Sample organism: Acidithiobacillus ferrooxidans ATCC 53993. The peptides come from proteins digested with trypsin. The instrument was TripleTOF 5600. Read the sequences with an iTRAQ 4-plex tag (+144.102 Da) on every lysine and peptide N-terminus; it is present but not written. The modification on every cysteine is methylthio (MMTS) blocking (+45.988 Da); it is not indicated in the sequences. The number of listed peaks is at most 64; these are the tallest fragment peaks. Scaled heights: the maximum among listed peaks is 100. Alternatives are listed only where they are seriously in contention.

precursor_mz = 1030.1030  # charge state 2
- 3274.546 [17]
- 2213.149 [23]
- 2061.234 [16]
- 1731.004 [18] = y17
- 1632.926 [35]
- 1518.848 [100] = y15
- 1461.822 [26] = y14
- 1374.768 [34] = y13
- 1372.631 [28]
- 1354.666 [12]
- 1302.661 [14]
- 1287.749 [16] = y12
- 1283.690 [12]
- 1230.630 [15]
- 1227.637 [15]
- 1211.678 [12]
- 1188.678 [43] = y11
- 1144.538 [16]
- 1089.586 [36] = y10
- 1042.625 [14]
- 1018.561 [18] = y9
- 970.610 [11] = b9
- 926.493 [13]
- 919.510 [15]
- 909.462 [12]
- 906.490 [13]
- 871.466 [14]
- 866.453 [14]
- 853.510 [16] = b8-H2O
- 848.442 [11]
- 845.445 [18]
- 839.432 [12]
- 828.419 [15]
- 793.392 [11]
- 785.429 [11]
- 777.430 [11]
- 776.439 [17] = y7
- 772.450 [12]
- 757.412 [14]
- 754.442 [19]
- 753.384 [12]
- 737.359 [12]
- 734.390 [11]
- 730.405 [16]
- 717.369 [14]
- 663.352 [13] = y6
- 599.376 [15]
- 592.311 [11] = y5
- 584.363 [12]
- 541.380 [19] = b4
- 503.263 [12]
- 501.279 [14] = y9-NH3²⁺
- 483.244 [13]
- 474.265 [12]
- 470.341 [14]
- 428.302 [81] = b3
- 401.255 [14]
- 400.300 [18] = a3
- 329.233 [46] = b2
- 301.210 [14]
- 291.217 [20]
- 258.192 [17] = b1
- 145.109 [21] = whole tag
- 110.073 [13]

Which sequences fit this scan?
LAVIGSSVVALELAQAFAR [secure]

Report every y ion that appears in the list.
y5, y6, y7, y9, y10, y11, y12, y13, y14, y15 and y17.

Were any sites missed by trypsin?
Missed cleavages: none.

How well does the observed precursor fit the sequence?
Theoretical m/z = 1030.1052, thus error = -2.2 ppm.